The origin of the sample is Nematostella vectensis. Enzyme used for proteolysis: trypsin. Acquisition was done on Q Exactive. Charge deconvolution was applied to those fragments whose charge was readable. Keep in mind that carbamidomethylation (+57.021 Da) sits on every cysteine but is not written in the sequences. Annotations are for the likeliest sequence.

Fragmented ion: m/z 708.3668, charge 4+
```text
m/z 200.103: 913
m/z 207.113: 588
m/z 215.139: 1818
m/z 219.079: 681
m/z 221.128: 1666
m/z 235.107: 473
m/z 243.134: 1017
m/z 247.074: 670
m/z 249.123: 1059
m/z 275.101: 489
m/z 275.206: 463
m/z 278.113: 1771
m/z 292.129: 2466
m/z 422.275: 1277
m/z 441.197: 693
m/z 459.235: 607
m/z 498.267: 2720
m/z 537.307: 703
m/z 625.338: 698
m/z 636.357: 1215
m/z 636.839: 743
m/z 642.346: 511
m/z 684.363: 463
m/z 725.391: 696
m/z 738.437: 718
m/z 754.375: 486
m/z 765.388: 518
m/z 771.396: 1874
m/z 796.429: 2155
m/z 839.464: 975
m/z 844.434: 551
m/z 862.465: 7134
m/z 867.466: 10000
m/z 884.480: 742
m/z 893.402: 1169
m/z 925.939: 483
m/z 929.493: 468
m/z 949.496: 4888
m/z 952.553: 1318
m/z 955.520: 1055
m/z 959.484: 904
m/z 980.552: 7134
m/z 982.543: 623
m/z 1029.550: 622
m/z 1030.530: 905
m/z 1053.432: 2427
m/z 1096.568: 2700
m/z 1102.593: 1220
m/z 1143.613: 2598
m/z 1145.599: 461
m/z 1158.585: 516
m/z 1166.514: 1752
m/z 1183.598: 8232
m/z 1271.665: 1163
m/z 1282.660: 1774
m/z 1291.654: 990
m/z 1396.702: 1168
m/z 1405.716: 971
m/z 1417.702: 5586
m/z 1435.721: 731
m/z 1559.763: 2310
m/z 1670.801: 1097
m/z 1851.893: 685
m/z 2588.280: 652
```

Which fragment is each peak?
275.206  y(2) +KK
422.275  y(3) +F
537.307  y(4) +D
862.465  y(7) +PEV
949.496  y(8) +S
1096.568  y(9) +F
1183.598  y(10) +S
1282.660  y(11) +V
1396.702  y(12) +N
1559.763  y(13) +Y
925.939  y(15)++ +YQ
2588.280  y(22)
243.134  b(2) +LE
725.391  b(6)
796.429  b(7) +A
867.466  b(8) +A
980.552  b(9) +I
1143.613  b(10) +Y
1271.665  b(11) +Q
771.396  y(13)-H2O++
1670.801  y(14)-NH3
1417.702  b(12)-NH3
215.139  a(2)
952.553  a(9)
200.103  QA internal
207.113  SF-CO internal
235.107  SF internal
278.113  YN internal
292.129  YQ internal
441.197  PEVD internal

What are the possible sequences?
- LETRPQAAIYQYNVSFSPEVDFKK, probability 99%